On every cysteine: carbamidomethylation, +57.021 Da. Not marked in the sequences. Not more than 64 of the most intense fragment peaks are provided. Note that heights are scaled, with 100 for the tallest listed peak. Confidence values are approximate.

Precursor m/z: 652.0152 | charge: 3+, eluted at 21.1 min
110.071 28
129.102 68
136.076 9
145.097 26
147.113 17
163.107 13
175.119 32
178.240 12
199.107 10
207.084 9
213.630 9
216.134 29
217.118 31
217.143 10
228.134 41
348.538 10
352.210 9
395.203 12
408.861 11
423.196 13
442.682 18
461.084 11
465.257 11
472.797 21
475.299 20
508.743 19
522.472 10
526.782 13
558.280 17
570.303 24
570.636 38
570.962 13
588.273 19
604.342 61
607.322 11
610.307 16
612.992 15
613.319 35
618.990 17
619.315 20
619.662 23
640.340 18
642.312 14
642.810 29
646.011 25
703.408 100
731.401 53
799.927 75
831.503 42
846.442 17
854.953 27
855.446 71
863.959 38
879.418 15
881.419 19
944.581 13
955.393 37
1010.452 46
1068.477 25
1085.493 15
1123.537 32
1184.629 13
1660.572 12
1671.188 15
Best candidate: VQQHGTTEEIKVEATKR - 0.99
Elemental formula: C82H140N26O29
Calculated mass: 1953.0280 Da
Matched intensity: 49%
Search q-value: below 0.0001
Residues whose order the peaks leave open: G5-E8, A14-K16
Peak labels:
y6	703.408
y14++	799.927
y15-NH3++	855.446
y5	604.342
y13++	731.401
b9	1010.452
y7	831.503
b2	228.134
y15++	863.959
y1	175.119
b10	1123.537
H immonium	110.071
y15-H2O++	854.953
prec-H2O+++	646.011
y8++	472.797
y4	475.299
b8	881.419
y16+++	618.990
y8	944.581
y6++	352.210

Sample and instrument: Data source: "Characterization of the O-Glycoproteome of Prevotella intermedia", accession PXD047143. Sample source (organism): Prevotella intermedia ATCC 25611 = DSM 20706. Conditions of this sample: strain: ATCC 25611. The peptides come from proteins digested with trypsin. Spectra from Orbitrap Fusion Lumos.